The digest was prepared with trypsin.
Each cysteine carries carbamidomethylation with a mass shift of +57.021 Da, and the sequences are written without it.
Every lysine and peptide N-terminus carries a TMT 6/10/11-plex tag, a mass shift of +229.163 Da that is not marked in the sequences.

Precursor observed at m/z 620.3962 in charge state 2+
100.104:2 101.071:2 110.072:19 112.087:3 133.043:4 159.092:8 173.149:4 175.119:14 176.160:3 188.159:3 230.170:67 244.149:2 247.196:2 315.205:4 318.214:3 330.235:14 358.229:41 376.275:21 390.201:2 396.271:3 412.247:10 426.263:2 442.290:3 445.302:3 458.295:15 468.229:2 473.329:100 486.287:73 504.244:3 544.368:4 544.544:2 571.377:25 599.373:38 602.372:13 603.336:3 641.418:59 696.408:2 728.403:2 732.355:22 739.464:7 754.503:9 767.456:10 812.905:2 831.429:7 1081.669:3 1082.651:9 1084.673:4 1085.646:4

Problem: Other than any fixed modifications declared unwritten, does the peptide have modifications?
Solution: No modifications to list.

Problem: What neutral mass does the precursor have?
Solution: 1238.778 Da, found by subtracting 1.00728 from the m/z and multiplying the difference by 2.

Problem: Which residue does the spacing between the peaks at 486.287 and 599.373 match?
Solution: The gap equals 113.086 and corresponds to leucine or isoleucine (L/I), which has a residue mass of 113.084.

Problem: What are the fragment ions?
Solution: 101.071 -> immonium Q, 230.170 -> whole tag, 330.235 -> a1+, 358.229 -> b1+, 376.275 -> y1+, 458.295 -> a2+, 473.329 -> y2+, 486.287 -> b2+, 544.368 -> y3+, 571.377 -> a3+, 599.373 -> b3+, 641.418 -> y4+, 739.464 -> a5+, 754.503 -> y5+, 767.456 -> b5+

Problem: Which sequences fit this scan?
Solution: {"QQLPAPK": "99%"}

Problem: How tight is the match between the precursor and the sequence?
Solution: The error is +2.1 ppm relative to the theoretical m/z of 620.3949.

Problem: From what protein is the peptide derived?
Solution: Tyrosine-protein kinase JAK3 (JAK3, P52333), residues 742 to 748.

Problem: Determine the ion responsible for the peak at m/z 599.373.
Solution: m/z 599.373 is b3+: the first 3 residues (QQL), charge 1+.

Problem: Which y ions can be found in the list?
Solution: y1, y2, y3, y4 and y5.